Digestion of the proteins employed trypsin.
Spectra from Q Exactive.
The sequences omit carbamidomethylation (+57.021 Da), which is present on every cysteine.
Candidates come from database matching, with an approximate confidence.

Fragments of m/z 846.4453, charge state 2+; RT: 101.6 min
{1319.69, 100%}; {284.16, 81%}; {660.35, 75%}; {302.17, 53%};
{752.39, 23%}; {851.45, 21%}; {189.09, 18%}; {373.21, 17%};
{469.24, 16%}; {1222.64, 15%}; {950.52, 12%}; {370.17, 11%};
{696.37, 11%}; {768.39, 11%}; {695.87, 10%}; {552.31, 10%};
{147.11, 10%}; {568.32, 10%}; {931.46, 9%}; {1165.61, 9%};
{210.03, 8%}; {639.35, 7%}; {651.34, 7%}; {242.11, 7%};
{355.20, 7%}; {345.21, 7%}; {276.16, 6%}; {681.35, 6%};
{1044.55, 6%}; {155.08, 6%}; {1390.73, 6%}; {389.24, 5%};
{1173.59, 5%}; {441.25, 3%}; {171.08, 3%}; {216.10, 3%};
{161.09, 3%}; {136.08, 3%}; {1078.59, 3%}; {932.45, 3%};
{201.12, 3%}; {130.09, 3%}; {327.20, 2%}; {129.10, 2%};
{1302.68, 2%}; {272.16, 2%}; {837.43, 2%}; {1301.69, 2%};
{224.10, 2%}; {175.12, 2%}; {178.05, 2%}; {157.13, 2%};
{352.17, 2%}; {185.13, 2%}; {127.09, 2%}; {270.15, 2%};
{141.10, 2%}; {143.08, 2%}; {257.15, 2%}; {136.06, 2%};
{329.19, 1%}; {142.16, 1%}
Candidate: TSLAPGSQVVAEYLEK (prob. 99%)
Elemental formula: C75H122N18O26
Theoretical neutral mass: 1690.8778 Da
Mass error: -1.0 ppm
Peak identities:
ion	m/z
internal-PG-CO	127.09
y1-H2O	129.10
y1-NH3	130.09
immonium Y	136.08
y1	147.11
internal-PG	155.08
internal-LA-CO	157.13
a2	161.09
b2-H2O	171.08
internal-LA	185.13
b2	189.09
internal-SL	201.12
internal-SQ	216.10
internal-PGS-H2O	224.10
internal-PGS	242.11
internal-SLA	272.16
y2	276.16
b3-H2O	284.16
b3	302.17
internal-QVV	327.20
a4	345.21
b4-H2O	355.20
internal-PGSQ	370.17
b4	373.21
y3	389.24
internal-PGSQV	469.24
y4	552.31
internal-PGSQVV	568.32
y12-H2O++	651.34
y12++	660.35
y5	681.35
y13++	695.87
y13++ M+1	696.37
y6	752.39
y7	851.45
y8	950.52
y9	1078.59
y10	1165.61
y11	1222.64
y12-H2O	1301.69
y12	1319.69
y13	1390.73